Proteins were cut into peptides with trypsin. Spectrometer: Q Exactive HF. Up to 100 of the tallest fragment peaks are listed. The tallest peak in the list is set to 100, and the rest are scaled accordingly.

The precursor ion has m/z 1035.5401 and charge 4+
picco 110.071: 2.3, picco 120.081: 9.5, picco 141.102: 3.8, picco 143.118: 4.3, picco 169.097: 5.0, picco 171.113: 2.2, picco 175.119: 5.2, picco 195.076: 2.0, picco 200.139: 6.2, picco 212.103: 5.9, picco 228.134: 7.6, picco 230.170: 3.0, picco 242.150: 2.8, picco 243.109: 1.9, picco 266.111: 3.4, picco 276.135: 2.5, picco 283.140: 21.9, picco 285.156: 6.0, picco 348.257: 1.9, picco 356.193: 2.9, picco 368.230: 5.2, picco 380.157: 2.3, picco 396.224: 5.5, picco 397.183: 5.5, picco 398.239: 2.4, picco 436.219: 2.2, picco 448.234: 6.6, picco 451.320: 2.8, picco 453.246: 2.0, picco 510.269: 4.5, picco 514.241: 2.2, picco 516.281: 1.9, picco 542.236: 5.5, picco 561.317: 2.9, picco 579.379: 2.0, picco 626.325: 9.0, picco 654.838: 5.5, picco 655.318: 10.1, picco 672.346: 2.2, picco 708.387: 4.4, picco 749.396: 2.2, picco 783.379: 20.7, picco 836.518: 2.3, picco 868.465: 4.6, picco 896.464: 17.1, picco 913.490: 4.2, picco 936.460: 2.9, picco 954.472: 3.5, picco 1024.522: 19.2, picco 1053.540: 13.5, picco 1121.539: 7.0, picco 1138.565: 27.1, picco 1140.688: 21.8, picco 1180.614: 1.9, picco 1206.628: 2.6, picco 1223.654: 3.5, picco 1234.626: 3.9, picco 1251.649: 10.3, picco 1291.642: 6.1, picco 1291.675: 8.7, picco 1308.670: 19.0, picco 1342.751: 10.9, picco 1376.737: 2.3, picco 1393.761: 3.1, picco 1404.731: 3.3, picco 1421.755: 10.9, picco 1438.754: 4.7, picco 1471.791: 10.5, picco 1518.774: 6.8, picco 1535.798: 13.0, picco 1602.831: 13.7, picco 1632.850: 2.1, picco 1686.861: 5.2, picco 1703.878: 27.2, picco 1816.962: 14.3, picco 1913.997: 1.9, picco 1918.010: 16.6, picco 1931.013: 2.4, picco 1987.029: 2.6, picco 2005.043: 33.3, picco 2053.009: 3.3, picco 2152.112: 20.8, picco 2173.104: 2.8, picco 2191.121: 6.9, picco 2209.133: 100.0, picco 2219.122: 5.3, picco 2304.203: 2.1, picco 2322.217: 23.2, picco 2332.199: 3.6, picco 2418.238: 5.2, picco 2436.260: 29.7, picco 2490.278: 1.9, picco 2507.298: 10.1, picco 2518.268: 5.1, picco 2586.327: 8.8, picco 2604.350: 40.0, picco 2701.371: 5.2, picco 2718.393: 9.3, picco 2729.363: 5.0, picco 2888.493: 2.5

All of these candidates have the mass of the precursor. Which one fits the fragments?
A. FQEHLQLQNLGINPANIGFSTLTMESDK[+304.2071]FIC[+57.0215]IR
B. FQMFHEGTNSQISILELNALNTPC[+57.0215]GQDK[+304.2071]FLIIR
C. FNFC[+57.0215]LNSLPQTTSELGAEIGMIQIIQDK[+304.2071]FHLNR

A fits best. Matched b and y ion counts: 35 for A, 2 for B and 1 for C.

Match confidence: confident, 99%
Peak labels:
imm(H) 110.071
imm(F) 120.081
int. PA-CO 141.102
int. LG-CO 143.118
int. PA 169.097
int. LG 171.113
y1+ 175.119
int. NL-CO 200.139
int. NP 212.103
int. NL 228.134
int. LQ 242.150
int. QN 243.109
b2+ 276.135
int. NPA 283.140
int. NLG 285.156
int. LQN 356.193
int. INPA 396.224
int. NPAN 397.183
int. NLGI 398.239
y3+ 448.234
int. PANIG 453.246
a4+ 514.241
b4+ 542.236
y4+ 561.317
b10++ 626.325
b11++ 654.838
b5+ 655.318
y5+ 708.387
b6+ 783.379
a7+ 868.465
b7+ 896.464
b8+ 1024.522
b9-NH3+ 1121.539
b9+ 1138.565
y6+ 1140.688
a10+ 1223.654
b10-NH3+ 1234.626
b10+ 1251.649
b11-NH3+ 1291.642
b11+ 1308.670
y8+ 1342.751
a12+ 1393.761
b12-NH3+ 1404.731
b12+ 1421.755
y9+ 1471.791
b13-NH3+ 1518.774
b13+ 1535.798
y10+ 1602.831
b14+ 1632.850
b15-NH3+ 1686.861
b15+ 1703.878
y12+ 1816.962
b17-NH3+ 1913.997
y13+ 1918.010
b17+ 1931.013
y14-H2O+ 1987.029
y14+ 2005.043
y15+ 2152.112
y16-H2O+ 2191.121
y16+ 2209.133
y17-H2O+ 2304.203
y17+ 2322.217
b22-H2O+ 2418.238
b22+ 2436.260
y19-NH3+ 2490.278
y19+ 2507.298
y20-H2O+ 2586.327
y20+ 2604.350
y21-NH3+ 2701.371
y21+ 2718.393
y23+ 2888.493